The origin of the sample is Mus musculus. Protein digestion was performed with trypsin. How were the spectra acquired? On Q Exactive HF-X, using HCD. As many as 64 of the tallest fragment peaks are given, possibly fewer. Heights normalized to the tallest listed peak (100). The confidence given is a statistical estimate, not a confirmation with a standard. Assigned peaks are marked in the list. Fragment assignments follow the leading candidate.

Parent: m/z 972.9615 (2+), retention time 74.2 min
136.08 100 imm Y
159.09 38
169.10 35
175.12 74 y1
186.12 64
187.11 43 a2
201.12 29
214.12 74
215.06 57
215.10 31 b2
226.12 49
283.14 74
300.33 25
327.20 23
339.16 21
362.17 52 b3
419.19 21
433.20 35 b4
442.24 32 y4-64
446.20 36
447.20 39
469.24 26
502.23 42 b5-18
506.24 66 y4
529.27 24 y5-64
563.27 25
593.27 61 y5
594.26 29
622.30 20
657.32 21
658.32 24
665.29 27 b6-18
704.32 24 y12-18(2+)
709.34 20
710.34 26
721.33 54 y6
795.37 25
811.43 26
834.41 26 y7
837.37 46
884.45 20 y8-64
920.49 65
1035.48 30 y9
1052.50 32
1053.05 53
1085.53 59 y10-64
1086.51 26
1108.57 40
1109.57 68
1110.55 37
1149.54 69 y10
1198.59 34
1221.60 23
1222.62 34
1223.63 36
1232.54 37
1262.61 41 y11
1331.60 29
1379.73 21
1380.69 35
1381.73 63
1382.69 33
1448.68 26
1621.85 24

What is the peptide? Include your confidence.
DVFASYLNSNIQSPSM(+15.99)R
Probability: 0.99

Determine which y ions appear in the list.
y1, y4, y5, y6, y7, y9, y10 and y11.

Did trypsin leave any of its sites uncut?
Missed cleavages: none.

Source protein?
Zinc finger CCHC domain-containing protein 8 (Zcchc8, Q9CYA6), residues 399 to 415.